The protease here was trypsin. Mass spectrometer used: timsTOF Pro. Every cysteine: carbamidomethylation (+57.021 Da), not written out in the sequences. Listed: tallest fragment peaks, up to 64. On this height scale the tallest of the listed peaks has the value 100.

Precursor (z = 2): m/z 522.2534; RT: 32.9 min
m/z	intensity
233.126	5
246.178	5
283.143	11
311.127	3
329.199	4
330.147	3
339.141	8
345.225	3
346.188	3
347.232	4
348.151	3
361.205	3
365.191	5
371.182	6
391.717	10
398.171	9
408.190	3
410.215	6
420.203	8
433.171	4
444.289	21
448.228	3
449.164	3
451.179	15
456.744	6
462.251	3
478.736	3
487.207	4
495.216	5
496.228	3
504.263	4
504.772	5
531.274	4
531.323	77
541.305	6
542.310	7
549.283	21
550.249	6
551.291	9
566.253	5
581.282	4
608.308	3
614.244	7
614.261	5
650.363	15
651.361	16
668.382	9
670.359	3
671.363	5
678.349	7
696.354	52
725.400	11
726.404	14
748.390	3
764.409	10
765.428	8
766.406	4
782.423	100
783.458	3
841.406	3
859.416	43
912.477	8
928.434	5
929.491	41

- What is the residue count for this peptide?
  The peptide is 9 residues long.

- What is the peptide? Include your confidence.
  - SPYFSTDVK (confidence 99%)

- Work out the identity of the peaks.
  - y2, 246.178
- b3-H2O, 330.147
- b3, 348.151
- y3, 361.205
- internal-PYF, 408.190
- internal-FSTD, 451.179
- y4, 462.251
- y8(2+), 478.736
- b4, 495.216
- y5-H2O, 531.274
- y5, 549.283
- y6-H2O, 678.349
- y6, 696.354
- y7-H2O, 841.406
- y7, 859.416
Probable second peptide in the scan: LFGGHSVLGR/2 at m/z 521.79, with y4 444.289, y5 531.323, y6 668.382, y7 725.400, y8 782.423, y9 929.491